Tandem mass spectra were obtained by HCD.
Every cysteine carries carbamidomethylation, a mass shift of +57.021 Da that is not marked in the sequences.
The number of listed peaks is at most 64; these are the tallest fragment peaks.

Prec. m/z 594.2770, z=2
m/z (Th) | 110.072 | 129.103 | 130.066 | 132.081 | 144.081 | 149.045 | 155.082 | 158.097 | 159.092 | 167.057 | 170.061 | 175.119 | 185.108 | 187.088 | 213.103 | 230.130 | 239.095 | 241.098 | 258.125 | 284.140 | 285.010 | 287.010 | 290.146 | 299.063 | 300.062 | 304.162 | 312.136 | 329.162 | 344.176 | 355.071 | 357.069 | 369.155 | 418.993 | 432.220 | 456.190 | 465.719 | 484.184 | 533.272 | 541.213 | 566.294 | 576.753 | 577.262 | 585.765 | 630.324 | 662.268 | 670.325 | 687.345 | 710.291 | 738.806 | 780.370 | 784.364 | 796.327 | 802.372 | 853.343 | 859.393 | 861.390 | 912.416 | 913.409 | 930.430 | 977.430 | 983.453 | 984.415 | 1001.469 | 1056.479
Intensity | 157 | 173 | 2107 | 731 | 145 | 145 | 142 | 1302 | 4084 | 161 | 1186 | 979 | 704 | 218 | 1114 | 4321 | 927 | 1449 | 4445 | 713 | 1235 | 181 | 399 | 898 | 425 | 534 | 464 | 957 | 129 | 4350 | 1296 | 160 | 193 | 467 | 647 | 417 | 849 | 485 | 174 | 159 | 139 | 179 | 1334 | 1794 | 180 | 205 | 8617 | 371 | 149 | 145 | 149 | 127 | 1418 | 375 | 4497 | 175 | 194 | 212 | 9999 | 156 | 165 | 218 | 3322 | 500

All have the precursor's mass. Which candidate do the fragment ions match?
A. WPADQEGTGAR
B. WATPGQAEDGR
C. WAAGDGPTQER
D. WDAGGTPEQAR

Answer: C
In terms of matched b and y ions, the counts are 3 for A, 5 for B, 14 for C and 2 for D.

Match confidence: firm
Peaks accounted for: y9+ 930.430, y6+ 687.345, y8+ 859.393, b2+ 258.125, a2+ 230.130, W immonium 159.092, y10+ 1001.469, y5+ 630.324, y7+ 802.372, precursor-NH3++ 585.765, y1+ 175.119, b3+ 329.162, y2+ 304.162, y4+ 533.272, y3+ 432.220, y9++ 465.719, y9-NH3+ 913.409, y9-H2O+ 912.416, y10-H2O+ 983.453, y7-H2O+ 784.364, int GP 155.082, y6++ 344.176